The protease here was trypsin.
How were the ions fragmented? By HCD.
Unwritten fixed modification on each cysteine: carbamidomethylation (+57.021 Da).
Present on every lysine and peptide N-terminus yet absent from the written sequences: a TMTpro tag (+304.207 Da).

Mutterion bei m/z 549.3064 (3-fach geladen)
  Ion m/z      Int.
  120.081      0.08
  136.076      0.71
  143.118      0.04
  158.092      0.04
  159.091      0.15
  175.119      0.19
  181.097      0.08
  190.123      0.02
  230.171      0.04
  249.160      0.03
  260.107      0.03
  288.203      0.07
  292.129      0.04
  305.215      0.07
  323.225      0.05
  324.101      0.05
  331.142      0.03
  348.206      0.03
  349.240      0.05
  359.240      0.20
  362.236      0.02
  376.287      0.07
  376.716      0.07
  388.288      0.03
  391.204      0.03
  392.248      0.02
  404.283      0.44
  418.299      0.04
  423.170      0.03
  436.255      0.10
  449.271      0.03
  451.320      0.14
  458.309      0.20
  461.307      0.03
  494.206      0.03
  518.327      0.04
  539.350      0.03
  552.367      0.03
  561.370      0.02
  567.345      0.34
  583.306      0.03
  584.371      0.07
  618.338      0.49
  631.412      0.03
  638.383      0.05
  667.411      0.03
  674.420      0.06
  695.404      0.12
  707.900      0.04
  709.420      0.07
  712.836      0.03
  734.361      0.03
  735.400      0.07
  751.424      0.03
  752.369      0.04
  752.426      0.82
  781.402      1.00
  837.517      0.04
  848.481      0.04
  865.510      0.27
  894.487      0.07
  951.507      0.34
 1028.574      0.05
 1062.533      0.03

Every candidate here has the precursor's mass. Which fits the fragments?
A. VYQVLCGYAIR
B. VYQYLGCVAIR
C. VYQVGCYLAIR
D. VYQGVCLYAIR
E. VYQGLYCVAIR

E, namely VYQGLYCVAIR. Matched b and y ions per candidate: 7 for A, 10 for B, 7 for C, 9 for D and 15 for E.

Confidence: 0.99
Matched peaks:
| m/z | ion |
|---|---|
| 781.402 | y6 |
| 752.426 | b4 |
| 136.076 | imm. Y |
| 618.338 | y5 |
| 404.283 | b1 |
| 951.507 | y8 |
| 567.345 | b2 |
| 865.510 | b5 |
| 458.309 | y4 |
| 359.240 | y3 |
| 175.119 | y1 |
| 695.404 | b3 |
| 894.487 | y7 |
| 735.400 | b4-NH3 |
| 376.287 | a1 |
| 305.215 | intact tag |
| 288.203 | y2 |
| 324.101 | internal YC |
| 1028.574 | b6 |
| 158.092 | y1-NH3 |
| 292.129 | internal YQ |
| 848.481 | b5-NH3 |
| 837.517 | a5 |
| 331.142 | internal CVA |
| 667.411 | a3 |
| 423.170 | internal YCV |
| 391.204 | y6++ |
| 1062.533 | y9-NH3 |
| 539.350 | a2 |
| 494.206 | internal GLYC |
| 260.107 | internal CV |